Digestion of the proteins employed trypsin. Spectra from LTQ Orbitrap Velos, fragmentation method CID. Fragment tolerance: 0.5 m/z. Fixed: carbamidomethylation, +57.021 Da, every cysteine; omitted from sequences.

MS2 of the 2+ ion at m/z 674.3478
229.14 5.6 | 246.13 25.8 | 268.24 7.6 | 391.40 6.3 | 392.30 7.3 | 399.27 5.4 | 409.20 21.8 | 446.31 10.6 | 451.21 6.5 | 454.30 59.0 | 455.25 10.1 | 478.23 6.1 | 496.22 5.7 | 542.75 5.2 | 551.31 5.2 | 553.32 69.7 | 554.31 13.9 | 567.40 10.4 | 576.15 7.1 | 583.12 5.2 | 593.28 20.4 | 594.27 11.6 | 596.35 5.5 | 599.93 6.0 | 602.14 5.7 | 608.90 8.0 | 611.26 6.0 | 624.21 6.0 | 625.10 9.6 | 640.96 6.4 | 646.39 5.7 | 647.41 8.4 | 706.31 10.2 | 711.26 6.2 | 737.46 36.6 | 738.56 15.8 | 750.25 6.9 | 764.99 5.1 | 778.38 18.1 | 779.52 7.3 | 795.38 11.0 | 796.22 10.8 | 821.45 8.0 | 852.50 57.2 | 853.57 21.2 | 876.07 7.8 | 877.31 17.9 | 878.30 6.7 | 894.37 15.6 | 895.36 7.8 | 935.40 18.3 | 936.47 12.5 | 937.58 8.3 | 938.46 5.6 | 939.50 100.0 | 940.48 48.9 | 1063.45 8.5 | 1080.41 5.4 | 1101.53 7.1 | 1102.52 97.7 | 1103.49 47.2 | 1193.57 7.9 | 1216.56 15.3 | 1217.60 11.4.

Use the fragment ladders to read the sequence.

The neutral mass calculated from the precursor m/z 674.3478 and charge 2+ is 1346.681 Da.

Here is the y series, read from the C-terminus and starting from water plus a proton (19.018):
y? 268.24: +249.22 = a gap that this step does not resolve
y? 454.30: +186.06 = W
y? 553.32: +99.02 = V
y? 737.46: +184.14 = a gap consistent with A + L/I, or P + S
y? 852.50: +115.04 = D
y? 939.50: +87.00 = S
y? 1102.52: +163.02 = Y
y? 1216.56: +114.04 = N
Taking the last y ion from MH+ leaves 131.13 = M

Here is the b series, read from the N-terminus and starting from a proton (1.007):
b2 246.13: +245.12 = a gap consistent with M + N
b3 409.20: +163.07 = Y
b4 496.22: +87.02 = S
b5 611.26: +115.04 = D
b7 795.38: +184.12 = a gap consistent with A + L/I, or P + S
b8 894.37: +98.99 = V
b9 1080.41: +186.04 = W
b10 1193.57: +113.16 = L/I
From the final b ion to the whole peptide (MH+ minus water): 136.11 = a gap that this step does not resolve

Reading, N- to C-terminus: MNYSD(184.12 Da)VWL(136.11 Da) (unresolved stretches are given as masses). Each L may be isoleucine.

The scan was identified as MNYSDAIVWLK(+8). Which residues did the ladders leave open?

184.12: AI, 184.121 by calculation
136.11: K(+8), 136.109 by calculation
The whole peptide comes to 1346.678 Da, against 1346.681 measured.

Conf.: 99%
Peak labels: 229.14 = b2-NH3 | 246.13 = b2 | 268.24 = y2 | 409.20 = b3 | 454.30 = y3 | 455.25 = y3 isotope | 478.23 = b4-H2O | 496.22 = b4 | 553.32 = y4 | 554.31 = y4 isotope | 583.12 = a5 | 593.28 = b5-H2O | 608.90 = y10++ | 611.26 = b5 | 737.46 = y6 | 738.56 = y6 isotope | 778.38 = b7-NH3 | 779.52 = b7-NH3 isotope | 795.38 = b7 | 852.50 = y7 | 853.57 = y7 isotope | 877.31 = b8-NH3 | 878.30 = b8-NH3 isotope | 894.37 = b8 | 895.36 = b8 isotope | 939.50 = y8 | 940.48 = y8 isotope | 1063.45 = b9-NH3 | 1080.41 = b9 | 1102.52 = y9 | 1103.49 = y9 isotope | 1193.57 = b10 | 1216.56 = y10 | 1217.60 = y10 isotope